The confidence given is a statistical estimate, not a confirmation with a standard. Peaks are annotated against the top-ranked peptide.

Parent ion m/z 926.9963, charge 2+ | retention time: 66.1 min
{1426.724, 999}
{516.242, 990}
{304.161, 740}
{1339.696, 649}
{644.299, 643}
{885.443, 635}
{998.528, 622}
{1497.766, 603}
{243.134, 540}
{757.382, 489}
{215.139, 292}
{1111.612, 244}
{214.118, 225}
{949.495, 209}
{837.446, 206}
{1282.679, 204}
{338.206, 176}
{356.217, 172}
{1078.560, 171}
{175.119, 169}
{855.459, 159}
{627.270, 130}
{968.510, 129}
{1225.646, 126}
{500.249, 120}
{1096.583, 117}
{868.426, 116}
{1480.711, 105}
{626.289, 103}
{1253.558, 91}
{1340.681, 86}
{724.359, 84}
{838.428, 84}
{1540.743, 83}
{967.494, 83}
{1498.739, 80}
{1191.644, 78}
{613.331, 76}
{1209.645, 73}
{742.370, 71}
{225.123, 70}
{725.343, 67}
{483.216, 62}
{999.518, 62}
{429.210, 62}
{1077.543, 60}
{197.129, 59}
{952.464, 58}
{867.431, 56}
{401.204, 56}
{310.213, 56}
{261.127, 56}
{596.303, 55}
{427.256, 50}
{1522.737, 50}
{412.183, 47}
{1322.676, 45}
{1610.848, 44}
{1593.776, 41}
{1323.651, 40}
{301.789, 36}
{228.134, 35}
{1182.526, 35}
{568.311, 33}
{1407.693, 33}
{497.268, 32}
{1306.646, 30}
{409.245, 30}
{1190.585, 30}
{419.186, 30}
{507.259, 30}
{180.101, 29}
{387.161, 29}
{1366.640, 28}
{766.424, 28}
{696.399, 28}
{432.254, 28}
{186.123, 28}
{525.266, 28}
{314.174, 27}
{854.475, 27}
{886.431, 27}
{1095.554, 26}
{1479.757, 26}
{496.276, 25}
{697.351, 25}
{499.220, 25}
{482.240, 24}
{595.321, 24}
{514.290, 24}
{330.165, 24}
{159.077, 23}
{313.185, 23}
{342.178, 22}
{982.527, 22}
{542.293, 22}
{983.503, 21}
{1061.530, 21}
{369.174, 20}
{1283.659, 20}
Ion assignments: 159.077 [internal-AS] | 175.119 [y1] | 215.139 [a2] | 225.123 [b2-H2O] | 228.134 [internal-NL] | 243.134 [b2] | 304.161 [y2] | 338.206 [b3-H2O] | 342.178 [internal-GGNL] | 356.217 [b3] | 409.245 [b4-H2O] | 419.186 [y3] | 427.256 [b4] | 496.276 [b5-H2O] | 499.220 [y4-NH3] | 514.290 [b5] | 516.242 [y4] | 613.331 [y10++] | 626.289 [y5-H2O] | 627.270 [y5-NH3] | 644.299 [y5] | 724.359 [b8-H2O] | 725.343 [b8-NH3] | 742.370 [b8] | 757.382 [y6] | 837.446 [b9-H2O] | 838.428 [b9-NH3] | 855.459 [b9] | 867.431 [y7-H2O] | 868.426 [y7-NH3] | 885.443 [y7] | 998.528 [y8] | 1111.612 [y9] | 1225.646 [y10] | 1282.679 [y11] | 1322.676 [y12-NH3] | 1339.696 [y12] | 1426.724 [y13] | 1479.757 [y14-H2O] | 1497.766 [y14] | 1610.848 [y15]
Top candidate: ELIASGGNLLQIQPDER - 99%
PTMs: none; Theoretical neutral mass: 1851.9690 Da; Precursor mass error: +4.9 ppm; Backbone bonds with an ion: 15 of 16; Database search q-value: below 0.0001; Protein match: Protein kinase domain-containing protein (SMACR_00538, A0A8S8ZXC2); Residues: 283-299; Protein's organism: Sordaria macrospora

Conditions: Source species: Sordaria macrospora. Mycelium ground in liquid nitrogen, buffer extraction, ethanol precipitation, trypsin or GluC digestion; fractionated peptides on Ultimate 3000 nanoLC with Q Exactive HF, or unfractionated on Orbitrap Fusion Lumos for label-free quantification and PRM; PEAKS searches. Recorded for this sample: strain: R19027 (wild type); genotype: wild type; genome: PRJNA391581; material: mycelium; time: 7 days; medium: BMM liquid medium; method: trypsin digestion, pH 8. Protease used: trypsin.